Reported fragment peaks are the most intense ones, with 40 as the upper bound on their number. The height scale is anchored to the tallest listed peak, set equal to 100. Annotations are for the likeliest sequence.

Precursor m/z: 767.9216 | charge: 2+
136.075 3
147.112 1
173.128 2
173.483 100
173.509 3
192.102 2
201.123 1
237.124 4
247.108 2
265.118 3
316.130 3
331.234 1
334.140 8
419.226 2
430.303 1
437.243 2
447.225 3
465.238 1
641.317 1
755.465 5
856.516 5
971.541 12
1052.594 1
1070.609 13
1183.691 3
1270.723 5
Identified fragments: y1 +K (147.112), y3 +LA (331.234), y4 +V (430.303), y7 +PEV (755.465), y8 +T (856.516), y9 +D (971.541), y10 +V (1070.609), y11 +I (1183.691), y12 +S (1270.723), b2 +YT (265.118), b4 +SI (465.238), y2-17 (201.123), y10-18 (1052.594), b2-18 (247.108), b3-18 (334.140), b4-18 (447.225), a2 (237.124), a4 (437.243), immonium Y (136.075)
Best match: YTSIVDTPEVVLAK
Chance of being right: 99%
Other candidates: nothing close
Mods: none
Formula: C70H115N15O23
Theoretical neutral mass: 1533.8290 Da
Precursor mass error: -0.2 ppm
Intensity explained: 39%
Backbone bonds with an ion: 9 of 13
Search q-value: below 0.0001
Observed mass: 1533.829 Da

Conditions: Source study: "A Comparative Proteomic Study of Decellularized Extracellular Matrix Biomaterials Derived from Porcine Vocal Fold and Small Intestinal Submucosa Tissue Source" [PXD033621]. Sample origin: Sus scrofa. Recorded for this sample: material: vocal fold; treatment: native (not decellularized). Enzyme used for proteolysis: trypsin. Run on Orbitrap Fusion.